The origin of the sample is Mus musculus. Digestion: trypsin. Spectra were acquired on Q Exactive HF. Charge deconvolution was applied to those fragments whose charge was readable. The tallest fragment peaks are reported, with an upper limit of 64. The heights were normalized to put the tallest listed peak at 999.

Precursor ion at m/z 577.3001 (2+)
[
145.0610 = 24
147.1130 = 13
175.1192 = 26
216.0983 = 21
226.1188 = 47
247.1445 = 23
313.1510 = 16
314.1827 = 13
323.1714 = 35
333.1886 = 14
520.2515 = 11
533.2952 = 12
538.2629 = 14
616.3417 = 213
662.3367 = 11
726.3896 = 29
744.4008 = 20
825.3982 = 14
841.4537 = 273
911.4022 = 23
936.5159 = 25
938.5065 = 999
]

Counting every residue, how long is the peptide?
12 residues.

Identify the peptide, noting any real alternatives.
- SGAPPQPSVSAR, very strong

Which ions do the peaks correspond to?
b2 at 145.0610, y1 at 175.1192, b3 at 216.0983, internal PQ at 226.1188, b4 at 313.1510, internal PPQ at 323.1714, y3 at 333.1886, b6-H2O at 520.2515, b6 at 538.2629, y6 at 616.3417, y7-H2O at 726.3896, y7 at 744.4008, y8 at 841.4537, y9 at 938.5065

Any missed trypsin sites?
There are none.

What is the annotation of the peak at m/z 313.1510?
m/z: 313.1510 | Ion: b4 | Description: the first 4 residues (SGAP), charge 1+

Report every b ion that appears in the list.
b2, b3, b4 and b6.

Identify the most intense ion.
m/z 938.5065: y9, the last 9 residues (PPQPSVSAR), charge 1+.